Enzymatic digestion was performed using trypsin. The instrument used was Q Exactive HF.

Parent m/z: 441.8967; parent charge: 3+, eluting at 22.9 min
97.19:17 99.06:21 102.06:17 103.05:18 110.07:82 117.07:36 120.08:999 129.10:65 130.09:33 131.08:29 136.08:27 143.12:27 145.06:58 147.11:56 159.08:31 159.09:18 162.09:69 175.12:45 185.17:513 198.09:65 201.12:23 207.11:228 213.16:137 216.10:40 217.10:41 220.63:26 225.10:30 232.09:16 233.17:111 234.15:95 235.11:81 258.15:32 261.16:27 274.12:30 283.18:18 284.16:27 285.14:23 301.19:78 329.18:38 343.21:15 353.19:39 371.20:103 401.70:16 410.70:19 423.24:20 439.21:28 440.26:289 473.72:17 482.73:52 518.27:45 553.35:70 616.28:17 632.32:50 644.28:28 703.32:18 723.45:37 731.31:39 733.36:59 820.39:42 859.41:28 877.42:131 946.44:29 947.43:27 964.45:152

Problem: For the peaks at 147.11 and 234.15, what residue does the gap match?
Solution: The residue matching the gap of 87.04 is serine (S), residue mass 87.03.

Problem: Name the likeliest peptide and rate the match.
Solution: VLFSGSTNFHSK (almost certain)

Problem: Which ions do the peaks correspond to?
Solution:
y1 +K	147.11
y2 +S	234.15
y3 +H	371.20
y4 +F	518.27
y5 +N	632.32
y6 +T	733.36
y7 +S	820.39
y7(2+)	410.70
y8 +G	877.42
y8(2+)	439.21
y9 +S	964.45
y9(2+)	482.73
b2 +VL	213.16
y1-H2O	129.10
y1-NH3	130.09
y3-H2O	353.19
y7-H2O(2+)	401.70
y8-H2O	859.41
y9-H2O	946.44
y9-NH3	947.43
y9-H2O(2+)	473.72
a2	185.17
internal SG-CO	117.07
internal SG	145.06
internal TN-H2O	198.09
internal FS-CO	207.11
internal TN	216.10
internal FS-H2O	217.10
internal HS	225.10
internal SGS	232.09
internal LF-CO	233.17
internal FS	235.11
internal LF	261.16
internal FH	285.14
Imm-H	110.07
Imm-F	120.08

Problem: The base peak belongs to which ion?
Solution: m/z 120.08 is labelled Imm-F, which refers to the immonium ion of phenylalanine.

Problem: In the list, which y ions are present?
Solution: y1, y2, y3, y4, y5, y6, y7, y8 and y9.

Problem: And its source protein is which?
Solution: Apolipophorins (Q9U943, Locusta migratoria), residues 1981 to 1992.

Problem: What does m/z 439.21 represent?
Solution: That peak, m/z 439.21, is y8(2+): the last 8 residues (GSTNFHSK), charge 2+.